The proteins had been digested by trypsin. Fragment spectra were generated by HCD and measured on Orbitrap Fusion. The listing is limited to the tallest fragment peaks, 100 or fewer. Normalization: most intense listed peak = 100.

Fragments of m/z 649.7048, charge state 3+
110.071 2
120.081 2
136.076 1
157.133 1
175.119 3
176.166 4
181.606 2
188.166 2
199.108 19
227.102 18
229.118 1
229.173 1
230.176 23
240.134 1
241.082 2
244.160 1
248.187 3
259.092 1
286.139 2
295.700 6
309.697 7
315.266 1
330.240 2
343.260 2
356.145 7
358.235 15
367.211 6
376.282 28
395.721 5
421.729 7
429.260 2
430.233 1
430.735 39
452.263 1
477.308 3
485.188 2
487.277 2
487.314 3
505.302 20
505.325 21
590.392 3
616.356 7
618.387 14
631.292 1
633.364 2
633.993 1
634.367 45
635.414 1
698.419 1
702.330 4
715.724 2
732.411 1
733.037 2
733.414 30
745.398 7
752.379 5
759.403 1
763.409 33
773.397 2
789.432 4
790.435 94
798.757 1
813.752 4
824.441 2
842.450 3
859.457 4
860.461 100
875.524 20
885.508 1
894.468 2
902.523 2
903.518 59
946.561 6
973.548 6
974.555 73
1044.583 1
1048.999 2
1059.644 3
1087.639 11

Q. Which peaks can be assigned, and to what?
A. 120.081 = immonium F, 199.108 = int. PE-CO, 227.102 = int. PE, 229.118 = int. ID, 241.082 = int. EE-H2O, 244.160 = y2-H2O²⁺, 259.092 = int. EE, 286.139 = int. IDG, 330.240 = a1, 356.145 = int. PEE, 358.235 = b1, 376.282 = y1, 421.729 = y5-H2O²⁺, 430.735 = y5²⁺, 477.308 = a2, 485.188 = int. PEEE, 487.277 = y6²⁺, 487.314 = y2-H2O, 505.302 = b2, 505.325 = y2, 590.392 = a3, 616.356 = y3-H2O, 618.387 = b3, 634.367 = y3, 733.414 = b4, 745.398 = y4-H2O, 763.409 = y4, 790.435 = b5, 842.450 = y5-H2O, 860.461 = y5, 875.524 = a6, 885.508 = b6-H2O, 903.518 = b6, 946.561 = a7, 973.548 = y6, 974.555 = b7, 1044.583 = y7, 1059.644 = a8, 1087.639 = b8

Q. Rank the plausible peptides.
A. (+229.16)-QFIDGLALPEEEK(+229.16)
Confidence: firm

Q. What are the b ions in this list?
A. b1, b2, b3, b4, b5, b6, b7 and b8.

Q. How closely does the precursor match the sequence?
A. The error is +8.2 ppm relative to the theoretical m/z of 649.6995.